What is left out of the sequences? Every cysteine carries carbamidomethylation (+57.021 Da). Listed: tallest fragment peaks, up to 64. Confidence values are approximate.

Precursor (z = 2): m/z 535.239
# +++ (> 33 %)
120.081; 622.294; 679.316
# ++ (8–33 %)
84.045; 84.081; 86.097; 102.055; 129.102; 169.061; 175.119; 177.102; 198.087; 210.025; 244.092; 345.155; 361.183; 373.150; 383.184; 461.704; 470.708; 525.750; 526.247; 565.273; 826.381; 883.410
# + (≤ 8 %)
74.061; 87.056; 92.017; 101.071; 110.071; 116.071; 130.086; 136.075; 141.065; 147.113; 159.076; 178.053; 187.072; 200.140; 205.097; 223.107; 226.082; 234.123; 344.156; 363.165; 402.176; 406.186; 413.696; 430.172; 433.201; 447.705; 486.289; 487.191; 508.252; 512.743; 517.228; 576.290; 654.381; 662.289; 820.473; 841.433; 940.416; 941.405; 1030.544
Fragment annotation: 175.119 y(1); 361.183 y(3); 508.252 y(4); 565.273 y(5); 622.294 y(6); 679.316 y(7); 826.381 y(8); 413.696 y(8)++; 883.410 y(9); 187.072 b(2); 244.092 b(3); 344.156 y(3)-NH3; 662.289 y(7)-NH3; 433.201 y(9)-H2O++; 169.061 b(2)-H2O; 226.082 b(3)-H2O; 373.150 b(4)-H2O; 430.172 b(5)-H2O; 487.191 b(6)-H2O; 102.055 a(1); 159.076 a(2); 177.102 GF-CO internal; 205.097 GF internal; 84.045 immonium E-H2O; 120.081 immonium F
Leading candidate: EGGFGGGFGER (prob. 0.99)
Modified residues: none; Molecular formula: C46H64N14O16; Calculated monoisotopic mass: 1068.4625 Da; Backbone bonds with an ion: 8 of 10; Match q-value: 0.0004; Protein match: RE24635p (CT22515, Q9VKS1); Position in protein: 51-61; Measured neutral mass: 1068.463 Da

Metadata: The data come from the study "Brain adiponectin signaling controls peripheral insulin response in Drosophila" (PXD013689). The analysed material came from Drosophila melanogaster. The sample: material: whole larvae lysate; extract: anti-Myc immunoprecipitation. Digested with trypsin. Mass spectrometer used: Q Exactive.